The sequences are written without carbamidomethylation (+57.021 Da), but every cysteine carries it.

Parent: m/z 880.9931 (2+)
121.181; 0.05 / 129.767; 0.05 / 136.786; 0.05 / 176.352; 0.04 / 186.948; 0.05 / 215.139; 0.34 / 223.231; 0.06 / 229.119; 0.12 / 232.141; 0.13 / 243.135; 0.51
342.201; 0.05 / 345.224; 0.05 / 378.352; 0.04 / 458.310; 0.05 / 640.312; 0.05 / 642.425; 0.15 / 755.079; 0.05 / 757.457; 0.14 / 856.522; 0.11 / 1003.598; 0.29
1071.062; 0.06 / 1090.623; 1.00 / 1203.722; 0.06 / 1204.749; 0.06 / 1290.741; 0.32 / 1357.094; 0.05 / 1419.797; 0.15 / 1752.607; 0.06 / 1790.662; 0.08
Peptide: ELVESLSFVDLALIGR
Confidence: very high, 99%
Competing matches: none close
Modifications: none
Molecular formula: C80H133N19O25
Calculated mass: 1759.9720 Da
Error: -0.2 ppm
Share of listed intensity explained: 83%
From protein: Putative FAD synthase (ribL, A0A060HMT7)
Residues: 126-141
Observed mass: 1759.972 Da
Labelled peaks:
121.181; 0.05 ? / 129.767; 0.05 ? / 136.786; 0.05 ? / 176.352; 0.04 ? / 186.948; 0.05 ? / 215.139; 0.34 a2 / 223.231; 0.06 ? / 229.119; 0.12 int(VE) / 232.141; 0.13 y2 / 243.135; 0.51 b2
342.201; 0.05 b3 / 345.224; 0.05 y3 / 378.352; 0.04 ? / 458.310; 0.05 y4 / 640.312; 0.05 ? / 642.425; 0.15 y6 / 755.079; 0.05 ? / 757.457; 0.14 y7 / 856.522; 0.11 y8 / 1003.598; 0.29 y9
1071.062; 0.06 ? / 1090.623; 1.00 y10 / 1203.722; 0.06 y11 / 1204.749; 0.06 ? / 1290.741; 0.32 y12 / 1357.094; 0.05 ? / 1419.797; 0.15 y13 / 1752.607; 0.06 ? / 1790.662; 0.08 ?

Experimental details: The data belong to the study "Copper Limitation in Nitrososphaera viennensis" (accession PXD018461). Organism: Nitrososphaera viennensis EN76. Conditions of this sample: strain: EN76; material: cells; treatment: copper limitation (TETA chelator); time: 13 days; extract: TRIzol protein extract. The protease here was trypsin. The spectra were recorded on Q Exactive Plus. Processing: isotope clusters collapsed and converted to charge 1; other peaks left as measured.